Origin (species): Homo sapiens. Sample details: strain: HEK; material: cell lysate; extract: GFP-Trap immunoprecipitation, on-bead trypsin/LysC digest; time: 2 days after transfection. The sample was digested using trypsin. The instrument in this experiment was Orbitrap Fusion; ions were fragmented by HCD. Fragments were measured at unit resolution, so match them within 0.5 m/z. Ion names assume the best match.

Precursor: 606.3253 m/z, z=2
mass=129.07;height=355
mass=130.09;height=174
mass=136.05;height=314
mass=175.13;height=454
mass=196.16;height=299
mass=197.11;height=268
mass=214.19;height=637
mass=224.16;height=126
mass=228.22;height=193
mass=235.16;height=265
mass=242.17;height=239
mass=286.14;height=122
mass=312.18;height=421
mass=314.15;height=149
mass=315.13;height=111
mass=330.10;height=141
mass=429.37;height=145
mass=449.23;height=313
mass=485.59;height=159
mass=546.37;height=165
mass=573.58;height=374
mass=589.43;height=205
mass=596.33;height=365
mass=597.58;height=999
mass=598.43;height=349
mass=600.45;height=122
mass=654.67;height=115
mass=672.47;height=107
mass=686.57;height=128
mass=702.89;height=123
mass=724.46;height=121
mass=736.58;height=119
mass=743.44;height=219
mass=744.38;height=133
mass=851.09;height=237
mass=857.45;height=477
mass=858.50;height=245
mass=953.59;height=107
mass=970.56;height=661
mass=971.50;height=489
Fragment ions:
175.13 y1
214.19 a2
224.16 b2-H2O
242.17 b2
312.18 y2
429.37 y6²⁺
449.23 y3
596.33 y4
597.58 prec-H2O²⁺
743.44 y5
744.38 y5 iso1
857.45 y6
858.50 y6 iso1
970.56 y7
971.50 y7 iso1
Assignment: QILNFFHHR
Reliability: 0.99
Next best: nothing close
Molecular formula: C57H82N18O12
Theoretical neutral mass: 1210.6360 Da
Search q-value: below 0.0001
Protein: RAB7A-interacting MON1-CCZ1 complex subunit 1 (RIMOC1, A6NDU8)
Residues: 284-292
Protein's organism: Homo sapiens
Precursor neutral mass: 1210.636 Da
Residues whose order the peaks leave open: Q1-I2